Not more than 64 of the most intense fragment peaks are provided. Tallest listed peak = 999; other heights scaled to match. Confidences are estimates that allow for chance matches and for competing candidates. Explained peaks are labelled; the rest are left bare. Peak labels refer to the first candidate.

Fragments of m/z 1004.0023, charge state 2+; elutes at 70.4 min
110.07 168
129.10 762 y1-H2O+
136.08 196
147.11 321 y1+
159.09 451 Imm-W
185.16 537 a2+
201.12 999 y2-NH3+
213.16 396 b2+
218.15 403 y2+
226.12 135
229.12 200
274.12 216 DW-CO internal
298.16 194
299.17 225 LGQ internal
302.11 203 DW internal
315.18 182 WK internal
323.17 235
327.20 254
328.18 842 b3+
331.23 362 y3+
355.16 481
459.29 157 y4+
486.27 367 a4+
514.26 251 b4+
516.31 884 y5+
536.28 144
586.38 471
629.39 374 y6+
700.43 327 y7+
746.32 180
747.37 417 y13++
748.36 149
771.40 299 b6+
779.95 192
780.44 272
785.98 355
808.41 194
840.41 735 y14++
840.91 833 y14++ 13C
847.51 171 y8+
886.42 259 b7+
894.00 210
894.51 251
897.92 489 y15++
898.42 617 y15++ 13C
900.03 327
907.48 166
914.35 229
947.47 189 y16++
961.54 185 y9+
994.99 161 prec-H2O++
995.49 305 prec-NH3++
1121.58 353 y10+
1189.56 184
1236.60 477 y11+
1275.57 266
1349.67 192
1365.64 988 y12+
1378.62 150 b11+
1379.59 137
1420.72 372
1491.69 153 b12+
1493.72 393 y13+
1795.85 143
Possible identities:
* IVDWKEDC[Carbamidomethyl]NFALGQLAK (99%)
Theoretical neutral mass: 2005.9931 Da; Error: -1.5 ppm; Order taken from the database: none

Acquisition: The sample material stems from Homo sapiens. Recorded for this sample: extract: whole proteome; method: triplex SILAC (light/medium/heavy), basic reversed-phase fractionation, Q Exactive; silac mix: light lenalidomide 1 uM, medium lenalidomide 10 uM, heavy DMSO; fraction: 16. Protease used: trypsin. Fragment ions were generated by HCD.